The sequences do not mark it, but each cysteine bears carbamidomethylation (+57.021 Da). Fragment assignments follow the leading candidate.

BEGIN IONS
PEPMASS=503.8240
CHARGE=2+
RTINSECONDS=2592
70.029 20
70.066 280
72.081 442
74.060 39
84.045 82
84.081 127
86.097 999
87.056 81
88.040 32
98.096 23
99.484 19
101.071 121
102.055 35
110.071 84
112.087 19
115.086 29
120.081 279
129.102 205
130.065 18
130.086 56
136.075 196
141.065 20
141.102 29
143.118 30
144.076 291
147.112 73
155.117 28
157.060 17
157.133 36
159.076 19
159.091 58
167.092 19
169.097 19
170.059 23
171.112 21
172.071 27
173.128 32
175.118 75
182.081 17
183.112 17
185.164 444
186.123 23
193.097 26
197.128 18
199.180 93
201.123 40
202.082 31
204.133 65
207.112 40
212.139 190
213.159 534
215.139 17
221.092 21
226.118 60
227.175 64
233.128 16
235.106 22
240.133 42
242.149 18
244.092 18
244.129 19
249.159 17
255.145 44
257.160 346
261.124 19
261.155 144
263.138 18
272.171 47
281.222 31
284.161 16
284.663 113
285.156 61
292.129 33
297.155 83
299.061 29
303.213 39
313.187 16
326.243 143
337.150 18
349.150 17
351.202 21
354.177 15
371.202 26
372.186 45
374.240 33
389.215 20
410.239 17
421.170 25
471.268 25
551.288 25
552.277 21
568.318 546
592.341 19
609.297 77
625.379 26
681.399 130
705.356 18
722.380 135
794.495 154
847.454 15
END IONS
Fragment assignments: 175.118 y1 +R, 272.171 y2 +P, 471.268 y4 +AQ, 568.318 y5 +P, 284.663 y5²⁺, 681.399 y6 +L, 213.159 b2 +VL, 326.243 b3 +L, 255.145 y2-NH3, 551.288 y5-NH3, 185.164 a2, 141.102 int(PA-CO), 169.097 int(PA), 199.180 int(LL-CO), 226.118 int(QP), 227.175 int(LL), 297.155 int(PAQ), 410.239 int(LPAQ), 70.066 imm(P), 72.081 imm(V), 84.045 imm(Q-NH3), 86.097 imm(L/I), 101.071 imm(Q), 112.087 imm(R-NH3)
Ranking:
1. VLLLPAQPR (very strong, 99%)
PTMs: none
Elemental formula: C47H83N13O11
Calculated mass: 1005.6335 Da
Error: -0.1 ppm
Explained intensity: 52%
Protein: Uncharacterized protein (PHATRDRAFT_50388, B7GDY7)
Position in protein: 206-214
Protein's organism: Phaeodactylum tricornutum

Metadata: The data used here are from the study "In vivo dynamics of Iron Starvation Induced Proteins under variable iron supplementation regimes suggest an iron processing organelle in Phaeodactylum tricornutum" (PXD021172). The sample was sourced from Phaeodactylum tricornutum. The sample: material: cells. The peptides result from digestion with trypsin. Spectra were acquired on Q Exactive Plus.